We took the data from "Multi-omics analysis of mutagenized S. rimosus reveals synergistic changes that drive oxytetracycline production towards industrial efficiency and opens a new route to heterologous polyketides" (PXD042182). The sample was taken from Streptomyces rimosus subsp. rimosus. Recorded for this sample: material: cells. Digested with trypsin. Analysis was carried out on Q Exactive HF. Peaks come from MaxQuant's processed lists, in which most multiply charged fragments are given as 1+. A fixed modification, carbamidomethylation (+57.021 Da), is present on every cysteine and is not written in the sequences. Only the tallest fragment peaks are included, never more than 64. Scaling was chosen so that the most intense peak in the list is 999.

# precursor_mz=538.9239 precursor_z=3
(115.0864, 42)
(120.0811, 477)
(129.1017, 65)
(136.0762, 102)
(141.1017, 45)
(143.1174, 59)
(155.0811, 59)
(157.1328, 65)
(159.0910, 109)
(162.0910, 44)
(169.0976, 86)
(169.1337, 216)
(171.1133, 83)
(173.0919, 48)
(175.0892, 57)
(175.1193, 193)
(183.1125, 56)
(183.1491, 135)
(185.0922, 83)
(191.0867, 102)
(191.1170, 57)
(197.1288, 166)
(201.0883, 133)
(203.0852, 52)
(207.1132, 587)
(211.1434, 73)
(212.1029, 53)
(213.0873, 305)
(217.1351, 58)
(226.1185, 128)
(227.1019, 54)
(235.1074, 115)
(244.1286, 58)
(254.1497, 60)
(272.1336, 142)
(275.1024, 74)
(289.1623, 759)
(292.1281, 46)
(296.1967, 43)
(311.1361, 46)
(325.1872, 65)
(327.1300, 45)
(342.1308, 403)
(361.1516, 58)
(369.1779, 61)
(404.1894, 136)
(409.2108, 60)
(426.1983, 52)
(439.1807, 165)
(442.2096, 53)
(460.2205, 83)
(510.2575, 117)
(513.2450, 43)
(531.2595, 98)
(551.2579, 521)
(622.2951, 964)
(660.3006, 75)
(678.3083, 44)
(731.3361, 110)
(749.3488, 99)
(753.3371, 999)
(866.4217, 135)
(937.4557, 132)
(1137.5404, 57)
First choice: SFGSVAEAIMAFDNR, 99%
Calculated monoisotopic mass: 1613.7508 Da; Precursor mass error: -0.6 ppm; Protein's organism: Streptomyces rimosus; Observed mass: 1613.750 Da
Assignments:
  120.08 immonium F
  143.12 internal-VA-CO
  171.11 internal-VA
  173.09 internal-AE-CO
  175.09 internal-MA-CO
  175.12 y1
  201.09 internal-AE
  203.09 internal-MA
  207.11 a2
  226.12 internal-GSV-H2O
  235.11 b2
  244.13 internal-GSV
  272.13 y2-NH3
  289.16 y2
  292.13 b3
  361.15 b4-H2O
  404.19 y3
  460.22 b5-H2O
  531.26 b6-H2O
  551.26 y4
  622.30 y5
  660.30 b7-H2O
  678.31 b7
  731.34 b8-H2O
  749.35 b8
  753.34 y6
  866.42 y7
  937.46 y8
  1137.54 y10